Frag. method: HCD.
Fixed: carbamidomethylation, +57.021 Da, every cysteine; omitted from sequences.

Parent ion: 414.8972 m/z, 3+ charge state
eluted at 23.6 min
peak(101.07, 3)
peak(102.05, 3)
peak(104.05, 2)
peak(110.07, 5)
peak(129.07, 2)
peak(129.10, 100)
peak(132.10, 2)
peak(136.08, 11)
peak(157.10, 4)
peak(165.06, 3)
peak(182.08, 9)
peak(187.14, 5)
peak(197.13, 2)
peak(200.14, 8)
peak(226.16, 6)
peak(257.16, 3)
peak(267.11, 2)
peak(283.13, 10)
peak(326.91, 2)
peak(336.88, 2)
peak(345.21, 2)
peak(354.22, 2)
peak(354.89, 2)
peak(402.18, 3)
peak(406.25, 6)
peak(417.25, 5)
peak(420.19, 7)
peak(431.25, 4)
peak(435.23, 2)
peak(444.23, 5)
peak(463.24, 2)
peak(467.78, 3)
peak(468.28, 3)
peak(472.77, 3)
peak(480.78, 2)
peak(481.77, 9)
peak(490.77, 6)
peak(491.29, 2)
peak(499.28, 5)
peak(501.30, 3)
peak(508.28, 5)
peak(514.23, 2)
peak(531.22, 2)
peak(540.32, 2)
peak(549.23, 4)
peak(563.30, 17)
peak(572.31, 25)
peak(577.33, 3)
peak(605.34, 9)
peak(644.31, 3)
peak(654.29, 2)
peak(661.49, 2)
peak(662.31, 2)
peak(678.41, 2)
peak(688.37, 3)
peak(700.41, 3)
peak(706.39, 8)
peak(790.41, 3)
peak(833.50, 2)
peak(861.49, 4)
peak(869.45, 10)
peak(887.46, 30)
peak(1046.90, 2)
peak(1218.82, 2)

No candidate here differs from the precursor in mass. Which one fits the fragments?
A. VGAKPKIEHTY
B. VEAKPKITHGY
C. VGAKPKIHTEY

A, that is, VGAKPKIEHTY.

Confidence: secure
Fragment annotation:
| m/z | ion |
|---|---|
| 129.10 | a2 |
| 887.46 | y7 |
| 572.31 | y10++ |
| 563.30 | y10-H2O++ |
| 136.08 | Y immonium |
| 283.13 | y2 |
| 869.45 | y7-H2O |
| 605.34 | int PKIEH |
| 182.08 | y1 |
| 706.39 | int PKIEHT |
| 200.14 | a3 |
| 420.19 | y3 |
| 226.16 | int KP |
| 110.07 | H immonium |
| 444.23 | y7++ |
| 508.28 | y8++ |
| 499.28 | y8-H2O++ |
| 157.10 | b2 |
| 549.23 | y4 |
| 468.28 | int PKIE |
| 402.18 | y3-H2O |
| 257.16 | int GAK |
| 790.41 | y6 |
| 644.31 | y5-H2O |
| 102.05 | E immonium |
| 435.23 | y7-H2O++ |
| 662.31 | y5 |
| 480.78 | b9++ |
| 267.11 | int EH |
| 531.22 | y4-H2O |